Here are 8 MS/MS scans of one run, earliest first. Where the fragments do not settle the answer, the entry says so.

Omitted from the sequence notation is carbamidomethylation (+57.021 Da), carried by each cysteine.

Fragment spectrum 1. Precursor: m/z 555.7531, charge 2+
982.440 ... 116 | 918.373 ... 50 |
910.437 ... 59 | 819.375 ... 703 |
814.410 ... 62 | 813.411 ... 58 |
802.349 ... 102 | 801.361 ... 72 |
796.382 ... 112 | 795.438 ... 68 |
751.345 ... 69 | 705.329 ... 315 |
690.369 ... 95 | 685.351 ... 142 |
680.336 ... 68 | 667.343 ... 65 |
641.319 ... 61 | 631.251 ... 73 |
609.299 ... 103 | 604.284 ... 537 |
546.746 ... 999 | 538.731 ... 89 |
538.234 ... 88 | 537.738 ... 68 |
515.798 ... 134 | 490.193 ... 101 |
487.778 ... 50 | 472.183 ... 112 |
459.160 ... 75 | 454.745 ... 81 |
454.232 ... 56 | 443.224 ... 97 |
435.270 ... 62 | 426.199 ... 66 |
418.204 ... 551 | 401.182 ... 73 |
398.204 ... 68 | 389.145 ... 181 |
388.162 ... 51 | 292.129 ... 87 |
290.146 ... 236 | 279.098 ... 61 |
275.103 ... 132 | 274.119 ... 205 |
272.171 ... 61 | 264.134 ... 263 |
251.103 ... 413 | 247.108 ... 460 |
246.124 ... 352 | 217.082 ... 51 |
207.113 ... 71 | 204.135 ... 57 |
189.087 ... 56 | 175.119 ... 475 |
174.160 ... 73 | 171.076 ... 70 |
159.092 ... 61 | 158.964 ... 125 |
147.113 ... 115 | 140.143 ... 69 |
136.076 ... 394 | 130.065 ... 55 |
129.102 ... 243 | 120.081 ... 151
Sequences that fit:
  QYNTWQN[+0.9840]R [near certain, 99%]
Fragment ions:
982.440 ... 116 = y7 | 918.373 ... 50 = b7-H2O |
910.437 ... 59 = ? | 819.375 ... 703 = y6 |
814.410 ... 62 = ? | 813.411 ... 58 = ? |
802.349 ... 102 = y6-NH3 | 801.361 ... 72 = y6-H2O |
796.382 ... 112 = ? | 795.438 ... 68 = ? |
751.345 ... 69 = ? | 705.329 ... 315 = y5 |
690.369 ... 95 = ? | 685.351 ... 142 = ? |
680.336 ... 68 = ? | 667.343 ... 65 = ? |
641.319 ... 61 = ? | 631.251 ... 73 = ? |
609.299 ... 103 = ? | 604.284 ... 537 = y4 |
546.746 ... 999 = parent-H2O++ | 538.731 ... 89 = ? |
538.234 ... 88 = ? | 537.738 ... 68 = ? |
515.798 ... 134 = ? | 490.193 ... 101 = b4-NH3 |
487.778 ... 50 = ? | 472.183 ... 112 = ? |
459.160 ... 75 = ? | 454.745 ... 81 = ? |
454.232 ... 56 = ? | 443.224 ... 97 = ? |
435.270 ... 62 = ? | 426.199 ... 66 = ? |
418.204 ... 551 = y3 | 401.182 ... 73 = y3-NH3 |
398.204 ... 68 = ? | 389.145 ... 181 = b3-NH3 |
388.162 ... 51 = b3-H2O | 292.129 ... 87 = b2 |
290.146 ... 236 = y2 | 279.098 ... 61 = ? |
275.103 ... 132 = b2-NH3 | 274.119 ... 205 = b2-H2O |
272.171 ... 61 = ? | 264.134 ... 263 = a2 |
251.103 ... 413 = ? | 247.108 ... 460 = ? |
246.124 ... 352 = ? | 217.082 ... 51 = ? |
207.113 ... 71 = ? | 204.135 ... 57 = ? |
189.087 ... 56 = ? | 175.119 ... 475 = y1 |
174.160 ... 73 = ? | 171.076 ... 70 = ? |
159.092 ... 61 = immonium W | 158.964 ... 125 = ? |
147.113 ... 115 = ? | 140.143 ... 69 = ? |
136.076 ... 394 = immonium Y | 130.065 ... 55 = ? |
129.102 ... 243 = ? | 120.081 ... 151 = ?

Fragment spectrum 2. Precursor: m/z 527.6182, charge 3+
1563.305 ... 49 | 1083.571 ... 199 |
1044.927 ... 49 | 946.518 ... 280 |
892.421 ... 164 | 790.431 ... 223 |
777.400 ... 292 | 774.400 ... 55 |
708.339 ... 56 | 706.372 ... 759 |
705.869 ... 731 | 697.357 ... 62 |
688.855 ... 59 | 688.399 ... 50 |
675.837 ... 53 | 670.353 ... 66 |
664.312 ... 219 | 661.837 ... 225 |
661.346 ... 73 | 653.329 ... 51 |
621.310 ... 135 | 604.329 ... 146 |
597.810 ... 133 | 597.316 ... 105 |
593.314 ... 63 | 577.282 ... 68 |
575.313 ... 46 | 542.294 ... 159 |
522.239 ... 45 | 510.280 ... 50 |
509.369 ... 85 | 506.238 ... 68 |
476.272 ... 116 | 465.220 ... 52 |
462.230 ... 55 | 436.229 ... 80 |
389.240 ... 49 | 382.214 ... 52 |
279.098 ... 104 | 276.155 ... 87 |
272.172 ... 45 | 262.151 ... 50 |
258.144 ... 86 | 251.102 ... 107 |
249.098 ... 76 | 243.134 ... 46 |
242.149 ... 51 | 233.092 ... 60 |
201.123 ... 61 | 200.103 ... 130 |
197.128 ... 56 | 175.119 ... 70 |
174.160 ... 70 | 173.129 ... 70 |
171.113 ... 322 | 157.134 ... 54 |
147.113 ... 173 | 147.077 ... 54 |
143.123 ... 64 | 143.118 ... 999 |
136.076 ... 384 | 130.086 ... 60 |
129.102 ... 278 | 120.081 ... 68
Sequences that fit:
  GLAQQHGVSVQSIEK [near certain, 99%]
Fragment ions:
1563.305 ... 49 = ? | 1083.571 ... 199 = y10 |
1044.927 ... 49 = ? | 946.518 ... 280 = y9 |
892.421 ... 164 = ? | 790.431 ... 223 = y7 |
777.400 ... 292 = ? | 774.400 ... 55 = ? |
708.339 ... 56 = ? | 706.372 ... 759 = y13++ isotope |
705.869 ... 731 = y13++ | 697.357 ... 62 = y13-NH3++ |
688.855 ... 59 = ? | 688.399 ... 50 = ? |
675.837 ... 53 = ? | 670.353 ... 66 = y12++ |
664.312 ... 219 = ? | 661.837 ... 225 = y12-NH3++ |
661.346 ... 73 = y12-H2O++ | 653.329 ... 51 = ? |
621.310 ... 135 = ? | 604.329 ... 146 = y5 |
597.810 ... 133 = y11-NH3++ | 597.316 ... 105 = y11-H2O++ |
593.314 ... 63 = ? | 577.282 ... 68 = ? |
575.313 ... 46 = ? | 542.294 ... 159 = y10++ |
522.239 ... 45 = ? | 510.280 ... 50 = ? |
509.369 ... 85 = ? | 506.238 ... 68 = ? |
476.272 ... 116 = y4 | 465.220 ... 52 = AQQH internal |
462.230 ... 55 = ? | 436.229 ... 80 = ? |
389.240 ... 49 = y3 | 382.214 ... 52 = ? |
279.098 ... 104 = ? | 276.155 ... 87 = y2 |
272.172 ... 45 = ? | 262.151 ... 50 = ? |
258.144 ... 86 = y2-H2O | 251.102 ... 107 = ? |
249.098 ... 76 = ? | 243.134 ... 46 = IE internal |
242.149 ... 51 = b3 | 233.092 ... 60 = ? |
201.123 ... 61 = SI internal | 200.103 ... 130 = AQ internal |
197.128 ... 56 = ? | 175.119 ... 70 = ? |
174.160 ... 70 = ? | 173.129 ... 70 = SI-CO internal |
171.113 ... 322 = b2 | 157.134 ... 54 = ? |
147.113 ... 173 = y1 | 147.077 ... 54 = ? |
143.123 ... 64 = ? | 143.118 ... 999 = a2 |
136.076 ... 384 = ? | 130.086 ... 60 = y1-NH3 |
129.102 ... 278 = y1-H2O | 120.081 ... 68 = ?

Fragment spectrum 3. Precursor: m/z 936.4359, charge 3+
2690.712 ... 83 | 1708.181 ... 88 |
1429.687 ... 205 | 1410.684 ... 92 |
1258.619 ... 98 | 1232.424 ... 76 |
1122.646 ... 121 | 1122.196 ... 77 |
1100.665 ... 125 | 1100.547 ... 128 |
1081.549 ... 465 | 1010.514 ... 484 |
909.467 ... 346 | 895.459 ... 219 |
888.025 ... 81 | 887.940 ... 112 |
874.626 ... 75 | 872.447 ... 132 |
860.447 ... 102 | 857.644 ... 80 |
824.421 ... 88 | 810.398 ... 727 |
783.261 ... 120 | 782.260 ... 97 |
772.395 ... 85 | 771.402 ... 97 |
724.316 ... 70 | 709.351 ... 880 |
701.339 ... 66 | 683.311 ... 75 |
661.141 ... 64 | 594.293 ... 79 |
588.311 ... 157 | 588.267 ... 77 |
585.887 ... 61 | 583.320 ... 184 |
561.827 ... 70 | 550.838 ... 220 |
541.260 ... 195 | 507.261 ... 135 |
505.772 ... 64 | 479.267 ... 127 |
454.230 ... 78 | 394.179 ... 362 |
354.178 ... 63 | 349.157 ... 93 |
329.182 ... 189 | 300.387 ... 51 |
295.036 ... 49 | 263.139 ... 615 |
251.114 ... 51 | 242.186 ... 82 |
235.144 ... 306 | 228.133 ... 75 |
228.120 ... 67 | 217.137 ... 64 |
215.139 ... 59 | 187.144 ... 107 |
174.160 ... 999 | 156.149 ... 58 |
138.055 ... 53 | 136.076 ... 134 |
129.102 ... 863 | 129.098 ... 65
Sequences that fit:
  YVMISQTTTNDNN[+0.9840]NQATVTPASGSYK selected as M+1 [long shot, 20%]
  YVMISQTTTNDN[+0.9840]NNQATVTPASGSYK selected as M+1 [long shot, 20%]
  YVMISQTTTN[+0.9840]DNNNQATVTPASGSYK selected as M+1 [long shot, 15%]
  YVMISQTTTNDNNN[+0.9840]QATVTPASGSYK selected as M+1 [long shot, 15%]
Fragment ions for the first candidate:
2690.712 ... 83 = ? | 1708.181 ... 88 = ? |
1429.687 ... 205 = ? | 1410.684 ... 92 = ? |
1258.619 ... 98 = ? | 1232.424 ... 76 = ? |
1122.646 ... 121 = ? | 1122.196 ... 77 = ? |
1100.665 ... 125 = ? | 1100.547 ... 128 = ? |
1081.549 ... 465 = y11 | 1010.514 ... 484 = y10 |
909.467 ... 346 = y9 | 895.459 ... 219 = ? |
888.025 ... 81 = ? | 887.940 ... 112 = ? |
874.626 ... 75 = ? | 872.447 ... 132 = ? |
860.447 ... 102 = ? | 857.644 ... 80 = ? |
824.421 ... 88 = ? | 810.398 ... 727 = y8 |
783.261 ... 120 = ? | 782.260 ... 97 = ? |
772.395 ... 85 = ? | 771.402 ... 97 = ? |
724.316 ... 70 = ? | 709.351 ... 880 = y7 |
701.339 ... 66 = ? | 683.311 ... 75 = ? |
661.141 ... 64 = ? | 594.293 ... 79 = b5 |
588.311 ... 157 = ? | 588.267 ... 77 = ? |
585.887 ... 61 = ? | 583.320 ... 184 = ? |
561.827 ... 70 = ? | 550.838 ... 220 = ? |
541.260 ... 195 = y5 | 507.261 ... 135 = b4 |
505.772 ... 64 = ? | 479.267 ... 127 = a4 |
454.230 ... 78 = y4 | 394.179 ... 362 = b3 |
354.178 ... 63 = ? | 349.157 ... 93 = ? |
329.182 ... 189 = ISQ internal | 300.387 ... 51 = ? |
295.036 ... 49 = ? | 263.139 ... 615 = b2 |
251.114 ... 51 = ? | 242.186 ... 82 = ? |
235.144 ... 306 = a2 | 228.133 ... 75 = ? |
228.120 ... 67 = ? | 217.137 ... 64 = ? |
215.139 ... 59 = ? | 187.144 ... 107 = ? |
174.160 ... 999 = ? | 156.149 ... 58 = ? |
138.055 ... 53 = ? | 136.076 ... 134 = immonium Y |
129.102 ... 863 = y1-H2O | 129.098 ... 65 = ?

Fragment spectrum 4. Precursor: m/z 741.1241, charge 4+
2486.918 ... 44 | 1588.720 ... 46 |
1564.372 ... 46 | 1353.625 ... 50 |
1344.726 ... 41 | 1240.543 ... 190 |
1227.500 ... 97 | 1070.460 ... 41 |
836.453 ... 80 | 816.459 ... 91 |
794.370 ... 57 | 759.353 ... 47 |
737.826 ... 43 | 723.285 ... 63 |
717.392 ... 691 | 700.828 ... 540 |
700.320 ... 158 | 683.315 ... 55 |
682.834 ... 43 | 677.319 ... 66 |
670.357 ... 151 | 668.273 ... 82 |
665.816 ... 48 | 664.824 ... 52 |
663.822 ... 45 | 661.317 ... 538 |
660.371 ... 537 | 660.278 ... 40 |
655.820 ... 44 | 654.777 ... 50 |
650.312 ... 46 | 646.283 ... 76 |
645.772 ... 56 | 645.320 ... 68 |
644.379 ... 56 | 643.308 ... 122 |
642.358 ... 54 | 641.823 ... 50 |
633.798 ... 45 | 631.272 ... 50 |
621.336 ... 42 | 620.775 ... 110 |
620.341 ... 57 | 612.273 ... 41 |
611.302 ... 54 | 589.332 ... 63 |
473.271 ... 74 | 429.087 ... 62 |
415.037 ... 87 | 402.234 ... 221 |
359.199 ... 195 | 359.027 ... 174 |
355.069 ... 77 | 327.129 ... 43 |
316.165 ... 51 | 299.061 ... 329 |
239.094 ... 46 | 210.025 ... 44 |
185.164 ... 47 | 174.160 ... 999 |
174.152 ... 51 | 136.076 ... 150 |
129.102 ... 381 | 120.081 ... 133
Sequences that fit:
  INDHLQTSDTDIYAVGDATLVPFAPTGK selected as M+2 [very likely, 90%]
Fragment ions:
2486.918 ... 44 = ? | 1588.720 ... 46 = ? |
1564.372 ... 46 = ? | 1353.625 ... 50 = b12 |
1344.726 ... 41 = ? | 1240.543 ... 190 = b11 |
1227.500 ... 97 = ? | 1070.460 ... 41 = ? |
836.453 ... 80 = ? | 816.459 ... 91 = y8 |
794.370 ... 57 = b14++ | 759.353 ... 47 = ? |
737.826 ... 43 = ? | 723.285 ... 63 = ? |
717.392 ... 691 = y7 | 700.828 ... 540 = ? |
700.320 ... 158 = ? | 683.315 ... 55 = ? |
682.834 ... 43 = ? | 677.319 ... 66 = b12++ |
670.357 ... 151 = ? | 668.273 ... 82 = ? |
665.816 ... 48 = ? | 664.824 ... 52 = ? |
663.822 ... 45 = ? | 661.317 ... 538 = ? |
660.371 ... 537 = ? | 660.278 ... 40 = ? |
655.820 ... 44 = ? | 654.777 ... 50 = ? |
650.312 ... 46 = ? | 646.283 ... 76 = ? |
645.772 ... 56 = ? | 645.320 ... 68 = ? |
644.379 ... 56 = ? | 643.308 ... 122 = ? |
642.358 ... 54 = ? | 641.823 ... 50 = ? |
633.798 ... 45 = ? | 631.272 ... 50 = ? |
621.336 ... 42 = ? | 620.775 ... 110 = b11++ |
620.341 ... 57 = y6 | 612.273 ... 41 = ? |
611.302 ... 54 = ? | 589.332 ... 63 = ? |
473.271 ... 74 = y5 | 429.087 ... 62 = ? |
415.037 ... 87 = ? | 402.234 ... 221 = y4 |
359.199 ... 195 = y7++ | 359.027 ... 174 = ? |
355.069 ... 77 = ? | 327.129 ... 43 = ? |
316.165 ... 51 = PFA internal | 299.061 ... 329 = ? |
239.094 ... 46 = ? | 210.025 ... 44 = ? |
185.164 ... 47 = ? | 174.160 ... 999 = ? |
174.152 ... 51 = ? | 136.076 ... 150 = immonium Y |
129.102 ... 381 = y1-H2O | 120.081 ... 133 = immonium F

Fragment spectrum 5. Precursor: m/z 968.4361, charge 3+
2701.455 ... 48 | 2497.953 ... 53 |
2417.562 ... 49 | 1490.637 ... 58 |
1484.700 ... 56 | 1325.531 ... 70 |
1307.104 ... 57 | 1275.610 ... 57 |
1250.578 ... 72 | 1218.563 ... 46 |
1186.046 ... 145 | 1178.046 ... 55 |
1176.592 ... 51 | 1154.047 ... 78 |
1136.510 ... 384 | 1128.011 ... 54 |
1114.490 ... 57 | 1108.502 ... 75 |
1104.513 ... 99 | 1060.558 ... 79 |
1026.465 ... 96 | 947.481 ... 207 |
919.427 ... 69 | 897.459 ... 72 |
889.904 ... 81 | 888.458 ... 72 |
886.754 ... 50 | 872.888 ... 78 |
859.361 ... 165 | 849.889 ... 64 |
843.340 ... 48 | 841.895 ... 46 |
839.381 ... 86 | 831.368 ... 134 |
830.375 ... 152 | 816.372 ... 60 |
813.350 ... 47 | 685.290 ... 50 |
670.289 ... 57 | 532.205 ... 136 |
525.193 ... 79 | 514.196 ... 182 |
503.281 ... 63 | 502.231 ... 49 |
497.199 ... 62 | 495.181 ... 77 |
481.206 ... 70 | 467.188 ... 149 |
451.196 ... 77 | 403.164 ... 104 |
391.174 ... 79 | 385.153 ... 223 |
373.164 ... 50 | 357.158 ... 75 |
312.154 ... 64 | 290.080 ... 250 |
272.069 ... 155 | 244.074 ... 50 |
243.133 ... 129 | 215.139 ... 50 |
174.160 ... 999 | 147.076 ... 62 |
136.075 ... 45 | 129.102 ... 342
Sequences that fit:
  ECIEVGYSSVM[+15.9949]FDGHDLPFAENLEK selected as M+1 [very likely, 90%]
Fragment ions:
2701.455 ... 48 = ? | 2497.953 ... 53 = ? |
2417.562 ... 49 = ? | 1490.637 ... 58 = ? |
1484.700 ... 56 = y13 | 1325.531 ... 70 = ? |
1307.104 ... 57 = y23++ | 1275.610 ... 57 = ? |
1250.578 ... 72 = y22++ | 1218.563 ... 46 = y22-CH4SO++ |
1186.046 ... 145 = y21++ | 1178.046 ... 55 = ? |
1176.592 ... 51 = ? | 1154.047 ... 78 = y21-CH4SO++ |
1136.510 ... 384 = y20++ | 1128.011 ... 54 = ? |
1114.490 ... 57 = ? | 1108.502 ... 75 = ? |
1104.513 ... 99 = y20-CH4SO++ | 1060.558 ... 79 = y9 |
1026.465 ... 96 = y18++ | 947.481 ... 207 = y8 |
919.427 ... 69 = ? | 897.459 ... 72 = ? |
889.904 ... 81 = y15++ | 888.458 ... 72 = ? |
886.754 ... 50 = ? | 872.888 ... 78 = ? |
859.361 ... 165 = ? | 849.889 ... 64 = ? |
843.340 ... 48 = ? | 841.895 ... 46 = ? |
839.381 ... 86 = ? | 831.368 ... 134 = ? |
830.375 ... 152 = ? | 816.372 ... 60 = ? |
813.350 ... 47 = ? | 685.290 ... 50 = ? |
670.289 ... 57 = b6-H2O | 532.205 ... 136 = b4 |
525.193 ... 79 = ? | 514.196 ... 182 = b4-H2O |
503.281 ... 63 = y4 | 502.231 ... 49 = CIEV internal |
497.199 ... 62 = ? | 495.181 ... 77 = ? |
481.206 ... 70 = ? | 467.188 ... 149 = ? |
451.196 ... 77 = ? | 403.164 ... 104 = b3 |
391.174 ... 79 = ? | 385.153 ... 223 = b3-H2O |
373.164 ... 50 = ? | 357.158 ... 75 = ? |
312.154 ... 64 = ? | 290.080 ... 250 = b2 |
272.069 ... 155 = b2-H2O | 244.074 ... 50 = ? |
243.133 ... 129 = ? | 215.139 ... 50 = ? |
174.160 ... 999 = ? | 147.076 ... 62 = ? |
136.075 ... 45 = immonium Y | 129.102 ... 342 = y1-H2O

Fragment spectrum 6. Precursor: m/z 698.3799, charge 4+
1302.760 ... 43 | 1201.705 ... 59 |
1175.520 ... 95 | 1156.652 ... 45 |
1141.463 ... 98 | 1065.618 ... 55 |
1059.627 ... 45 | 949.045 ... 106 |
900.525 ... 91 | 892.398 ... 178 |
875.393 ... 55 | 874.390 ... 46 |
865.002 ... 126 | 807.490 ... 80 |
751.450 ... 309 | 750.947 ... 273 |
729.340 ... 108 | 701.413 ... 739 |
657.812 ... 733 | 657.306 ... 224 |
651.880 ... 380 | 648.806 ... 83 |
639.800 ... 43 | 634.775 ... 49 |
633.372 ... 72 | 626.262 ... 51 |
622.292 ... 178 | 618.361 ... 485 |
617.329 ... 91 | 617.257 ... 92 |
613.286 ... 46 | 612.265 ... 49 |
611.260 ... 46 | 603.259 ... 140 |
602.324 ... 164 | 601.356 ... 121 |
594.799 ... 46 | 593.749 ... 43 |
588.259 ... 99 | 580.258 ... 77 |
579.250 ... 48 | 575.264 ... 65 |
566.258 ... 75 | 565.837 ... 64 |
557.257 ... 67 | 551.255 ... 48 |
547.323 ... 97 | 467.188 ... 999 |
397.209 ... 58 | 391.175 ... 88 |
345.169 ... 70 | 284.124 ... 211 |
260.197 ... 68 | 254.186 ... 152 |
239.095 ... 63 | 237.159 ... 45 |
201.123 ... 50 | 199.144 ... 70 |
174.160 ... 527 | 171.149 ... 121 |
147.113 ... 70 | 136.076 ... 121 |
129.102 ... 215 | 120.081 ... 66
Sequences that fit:
  VVTDQGEYPADLVVTAAGIRPATGFLK selected as M+2 [near certain, 99%]
Fragment ions:
1302.760 ... 43 = y13 | 1201.705 ... 59 = y12 |
1175.520 ... 95 = b11 | 1156.652 ... 45 = ? |
1141.463 ... 98 = ? | 1065.618 ... 55 = ? |
1059.627 ... 45 = y10 | 949.045 ... 106 = y19++ |
900.525 ... 91 = y18++ | 892.398 ... 178 = b8 |
875.393 ... 55 = b8-H2O isotope | 874.390 ... 46 = b8-H2O |
865.002 ... 126 = y17++ | 807.490 ... 80 = y16++ |
751.450 ... 309 = y15++ isotope | 750.947 ... 273 = y15++ |
729.340 ... 108 = b7 | 701.413 ... 739 = y14++ |
657.812 ... 733 = ? | 657.306 ... 224 = ? |
651.880 ... 380 = y13++ | 648.806 ... 83 = ? |
639.800 ... 43 = ? | 634.775 ... 49 = ? |
633.372 ... 72 = ? | 626.262 ... 51 = ? |
622.292 ... 178 = ? | 618.361 ... 485 = y6-H2O |
617.329 ... 91 = ? | 617.257 ... 92 = ? |
613.286 ... 46 = ? | 612.265 ... 49 = ? |
611.260 ... 46 = ? | 603.259 ... 140 = ? |
602.324 ... 164 = ? | 601.356 ... 121 = y12++ |
594.799 ... 46 = ? | 593.749 ... 43 = ? |
588.259 ... 99 = ? | 580.258 ... 77 = ? |
579.250 ... 48 = ? | 575.264 ... 65 = ? |
566.258 ... 75 = ? | 565.837 ... 64 = y11++ |
557.257 ... 67 = ? | 551.255 ... 48 = ? |
547.323 ... 97 = y5-H2O | 467.188 ... 999 = ? |
397.209 ... 58 = b4-H2O | 391.175 ... 88 = ? |
345.169 ... 70 = ? | 284.124 ... 211 = PAD internal |
260.197 ... 68 = y2 | 254.186 ... 152 = ? |
239.095 ... 63 = ? | 237.159 ... 45 = ? |
201.123 ... 50 = VT internal | 199.144 ... 70 = b2 |
174.160 ... 527 = ? | 171.149 ... 121 = a2 |
147.113 ... 70 = y1 | 136.076 ... 121 = immonium Y |
129.102 ... 215 = y1-H2O | 120.081 ... 66 = immonium F

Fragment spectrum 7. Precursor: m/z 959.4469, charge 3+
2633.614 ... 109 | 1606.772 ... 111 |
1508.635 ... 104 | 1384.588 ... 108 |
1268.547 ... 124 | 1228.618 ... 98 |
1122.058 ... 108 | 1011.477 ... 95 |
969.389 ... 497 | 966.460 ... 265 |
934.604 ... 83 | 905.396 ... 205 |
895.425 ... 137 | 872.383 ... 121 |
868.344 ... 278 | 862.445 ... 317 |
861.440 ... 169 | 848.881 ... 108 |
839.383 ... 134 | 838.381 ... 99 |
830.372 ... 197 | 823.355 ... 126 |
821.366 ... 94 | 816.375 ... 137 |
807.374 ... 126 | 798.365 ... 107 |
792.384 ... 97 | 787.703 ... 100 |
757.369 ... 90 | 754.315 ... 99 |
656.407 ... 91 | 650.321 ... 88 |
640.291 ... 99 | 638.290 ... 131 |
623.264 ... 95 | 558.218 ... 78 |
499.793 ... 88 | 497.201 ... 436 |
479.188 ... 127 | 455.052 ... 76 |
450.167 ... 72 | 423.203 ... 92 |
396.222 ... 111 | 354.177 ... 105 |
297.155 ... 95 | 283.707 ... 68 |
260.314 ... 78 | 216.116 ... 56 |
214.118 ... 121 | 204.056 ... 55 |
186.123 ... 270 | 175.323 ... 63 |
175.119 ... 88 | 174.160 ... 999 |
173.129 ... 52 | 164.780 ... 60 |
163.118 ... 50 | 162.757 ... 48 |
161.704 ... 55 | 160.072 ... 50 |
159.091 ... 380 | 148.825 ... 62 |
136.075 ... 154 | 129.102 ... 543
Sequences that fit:
  NVTVDEVNGTVVYTDWLTDDGTM[+15.9949]TGR selected as M+2 [very likely, 85%]
  NVTVDEVN[+0.9840]GTVVYTDWLTDDGTM[+15.9949]TGR selected as M+1 [long shot, 5%]
Fragment ions for the first candidate:
2633.614 ... 109 = ? | 1606.772 ... 111 = ? |
1508.635 ... 104 = ? | 1384.588 ... 108 = ? |
1268.547 ... 124 = y11 | 1228.618 ... 98 = ? |
1122.058 ... 108 = ? | 1011.477 ... 95 = b10-H2O |
969.389 ... 497 = y9 | 966.460 ... 265 = ? |
934.604 ... 83 = ? | 905.396 ... 205 = y9-CH4SO |
895.425 ... 137 = ? | 872.383 ... 121 = ? |
868.344 ... 278 = y8 | 862.445 ... 317 = ? |
861.440 ... 169 = ? | 848.881 ... 108 = ? |
839.383 ... 134 = ? | 838.381 ... 99 = ? |
830.372 ... 197 = ? | 823.355 ... 126 = ? |
821.366 ... 94 = ? | 816.375 ... 137 = ? |
807.374 ... 126 = ? | 798.365 ... 107 = ? |
792.384 ... 97 = ? | 787.703 ... 100 = ? |
757.369 ... 90 = b7 | 754.315 ... 99 = ? |
656.407 ... 91 = ? | 650.321 ... 88 = ? |
640.291 ... 99 = b6-H2O | 638.290 ... 131 = y6 |
623.264 ... 95 = ? | 558.218 ... 78 = ? |
499.793 ... 88 = ? | 497.201 ... 436 = ? |
479.188 ... 127 = ? | 455.052 ... 76 = ? |
450.167 ... 72 = ? | 423.203 ... 92 = ? |
396.222 ... 111 = b4-H2O | 354.177 ... 105 = ? |
297.155 ... 95 = b3-H2O | 283.707 ... 68 = ? |
260.314 ... 78 = ? | 216.116 ... 56 = ? |
214.118 ... 121 = b2 | 204.056 ... 55 = ? |
186.123 ... 270 = a2 | 175.323 ... 63 = ? |
175.119 ... 88 = y1 | 174.160 ... 999 = ? |
173.129 ... 52 = ? | 164.780 ... 60 = ? |
163.118 ... 50 = ? | 162.757 ... 48 = ? |
161.704 ... 55 = ? | 160.072 ... 50 = ? |
159.091 ... 380 = immonium W | 148.825 ... 62 = ? |
136.075 ... 154 = immonium Y | 129.102 ... 543 = ?

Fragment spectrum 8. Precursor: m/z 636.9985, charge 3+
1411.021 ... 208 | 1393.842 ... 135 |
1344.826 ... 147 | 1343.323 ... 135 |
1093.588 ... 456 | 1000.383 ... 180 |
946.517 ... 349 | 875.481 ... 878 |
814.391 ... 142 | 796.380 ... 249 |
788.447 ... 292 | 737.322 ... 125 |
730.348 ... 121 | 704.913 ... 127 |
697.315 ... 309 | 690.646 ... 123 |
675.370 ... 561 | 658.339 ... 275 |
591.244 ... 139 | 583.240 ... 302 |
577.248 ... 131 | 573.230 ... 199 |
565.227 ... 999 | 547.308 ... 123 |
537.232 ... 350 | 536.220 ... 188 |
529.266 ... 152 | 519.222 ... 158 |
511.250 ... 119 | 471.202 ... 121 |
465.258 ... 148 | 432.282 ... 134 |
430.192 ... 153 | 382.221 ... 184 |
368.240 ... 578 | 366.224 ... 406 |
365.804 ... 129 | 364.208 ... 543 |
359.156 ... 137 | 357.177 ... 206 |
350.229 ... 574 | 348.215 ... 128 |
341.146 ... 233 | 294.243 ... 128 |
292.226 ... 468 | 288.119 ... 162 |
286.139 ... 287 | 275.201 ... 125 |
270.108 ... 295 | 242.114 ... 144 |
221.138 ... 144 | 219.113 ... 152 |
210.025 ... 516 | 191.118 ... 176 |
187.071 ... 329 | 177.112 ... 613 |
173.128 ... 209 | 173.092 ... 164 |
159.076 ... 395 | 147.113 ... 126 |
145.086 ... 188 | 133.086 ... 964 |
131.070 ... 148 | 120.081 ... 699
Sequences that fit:
  DATAAVDAVFASIQDTLAK selected as M+2 [near certain, 99%]
Fragment ions:
1411.021 ... 208 = ? | 1393.842 ... 135 = ? |
1344.826 ... 147 = ? | 1343.323 ... 135 = ? |
1093.588 ... 456 = y10 | 1000.383 ... 180 = ? |
946.517 ... 349 = y9 | 875.481 ... 878 = y8 |
814.391 ... 142 = b9 | 796.380 ... 249 = b9-H2O |
788.447 ... 292 = y7 | 737.322 ... 125 = ? |
730.348 ... 121 = ? | 704.913 ... 127 = ? |
697.315 ... 309 = b8-H2O | 690.646 ... 123 = ? |
675.370 ... 561 = y6 | 658.339 ... 275 = y6-NH3 |
591.244 ... 139 = ? | 583.240 ... 302 = ? |
577.248 ... 131 = ? | 573.230 ... 199 = ? |
565.227 ... 999 = ? | 547.308 ... 123 = y5 |
537.232 ... 350 = ? | 536.220 ... 188 = ? |
529.266 ... 152 = b6 | 519.222 ... 158 = ? |
511.250 ... 119 = b6-H2O | 471.202 ... 121 = ? |
465.258 ... 148 = ? | 432.282 ... 134 = y4 |
430.192 ... 153 = b5 | 382.221 ... 184 = ? |
368.240 ... 578 = ? | 366.224 ... 406 = ? |
365.804 ... 129 = ? | 364.208 ... 543 = ? |
359.156 ... 137 = b4 | 357.177 ... 206 = IQD internal |
350.229 ... 574 = ? | 348.215 ... 128 = ? |
341.146 ... 233 = b4-H2O | 294.243 ... 128 = ? |
292.226 ... 468 = ? | 288.119 ... 162 = b3 |
286.139 ... 287 = AVD internal | 275.201 ... 125 = ? |
270.108 ... 295 = b3-H2O | 242.114 ... 144 = ? |
221.138 ... 144 = ? | 219.113 ... 152 = ? |
210.025 ... 516 = ? | 191.118 ... 176 = ? |
187.071 ... 329 = b2 | 177.112 ... 613 = ? |
173.128 ... 209 = ? | 173.092 ... 164 = ? |
159.076 ... 395 = a2 | 147.113 ... 126 = y1 |
145.086 ... 188 = ? | 133.086 ... 964 = ? |
131.070 ... 148 = ? | 120.081 ... 699 = immonium F

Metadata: Sample conditions: organism: Lactiplantibacillus plantarum; strain: PCM 2675; material: extracellular vesicles; medium: MRS agar. Proteins were cut into peptides with trypsin. The instrument used was Q Exactive HF.